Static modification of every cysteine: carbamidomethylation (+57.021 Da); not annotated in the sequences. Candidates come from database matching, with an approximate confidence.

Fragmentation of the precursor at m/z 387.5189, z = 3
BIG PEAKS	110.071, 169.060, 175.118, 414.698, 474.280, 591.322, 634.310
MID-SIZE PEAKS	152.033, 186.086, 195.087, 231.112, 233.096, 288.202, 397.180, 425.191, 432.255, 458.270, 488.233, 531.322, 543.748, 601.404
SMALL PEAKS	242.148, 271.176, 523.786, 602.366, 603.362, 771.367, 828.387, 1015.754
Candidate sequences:
* GQFGHCWVR(me): 35%
* other: 65%
Neutral mass: 1159.535 Da
Labelled peaks:
immonium H 110.071
b2-NH3 169.060
b2 186.086
int. GH 195.087
y2-NH3 271.176
y2 288.202
y6(2+) 414.698
y3 474.280
y7(2+) 488.233
y8-NH3(2+) 543.748
y4 634.310
y5 771.367
y6 828.387

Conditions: Protein digestion was performed with trypsin. Recorded with HCD fragmentation (instrument: Orbitrap Fusion Lumos).